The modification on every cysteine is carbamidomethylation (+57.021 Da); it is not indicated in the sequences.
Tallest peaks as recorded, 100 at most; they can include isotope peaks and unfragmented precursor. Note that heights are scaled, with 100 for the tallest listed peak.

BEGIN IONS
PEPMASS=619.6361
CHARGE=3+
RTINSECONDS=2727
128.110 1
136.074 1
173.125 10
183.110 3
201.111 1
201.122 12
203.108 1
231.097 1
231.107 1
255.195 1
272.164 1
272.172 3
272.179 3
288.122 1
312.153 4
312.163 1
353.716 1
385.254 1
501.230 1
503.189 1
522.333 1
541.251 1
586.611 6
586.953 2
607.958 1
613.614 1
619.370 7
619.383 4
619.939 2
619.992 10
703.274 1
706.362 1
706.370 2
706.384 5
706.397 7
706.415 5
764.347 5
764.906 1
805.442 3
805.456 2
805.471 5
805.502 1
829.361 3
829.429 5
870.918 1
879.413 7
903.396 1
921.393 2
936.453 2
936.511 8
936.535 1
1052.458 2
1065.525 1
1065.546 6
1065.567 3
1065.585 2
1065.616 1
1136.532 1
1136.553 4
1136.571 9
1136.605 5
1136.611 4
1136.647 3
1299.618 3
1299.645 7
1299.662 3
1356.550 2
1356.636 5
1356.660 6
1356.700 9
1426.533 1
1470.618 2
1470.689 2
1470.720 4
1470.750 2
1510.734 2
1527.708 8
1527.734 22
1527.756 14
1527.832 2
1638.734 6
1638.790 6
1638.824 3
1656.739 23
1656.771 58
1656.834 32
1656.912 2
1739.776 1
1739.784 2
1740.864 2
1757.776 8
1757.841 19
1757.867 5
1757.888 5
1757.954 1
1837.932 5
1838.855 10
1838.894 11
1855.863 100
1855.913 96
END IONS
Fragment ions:
m/z 136.074: imm. Y
m/z 173.125: a2
m/z 183.110: b2-H2O
m/z 201.122: b2
m/z 272.172: y2
m/z 312.153: b3-H2O
m/z 385.254: y3
m/z 501.230: b5
m/z 586.611: y16+++
m/z 706.397: y6
m/z 805.471: y7
m/z 870.918: y16-NH3++
m/z 879.413: y16++
m/z 903.396: b9-H2O
m/z 921.393: b9
m/z 936.511: y8
m/z 1065.546: y9
m/z 1136.605: y10
m/z 1299.645: y11
m/z 1356.660: y12
m/z 1470.720: y13
m/z 1510.734: y14-NH3
m/z 1527.734: y14
m/z 1638.790: y15-H2O
m/z 1656.771: y15
m/z 1739.784: y16-H2O
m/z 1757.841: y16
Assignment: VTEGNGYAEMVSPHLPR - confident
Formula: C80H125N23O26S; Precursor error: -1.2 ppm; Matched intensity: 30%; Backbone bonds with an ion: 13 of 16; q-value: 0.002; Specificity: one end was not made by the enzyme

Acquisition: Organism of origin: Gossypium hirsutum. Sample conditions: material: cottonseed meal protein isolate; treatment: gossypol removal (phosphoric acid in ethanol). For digestion, trypsin was used. The experiment used TripleTOF 6600 as its mass spectrometer.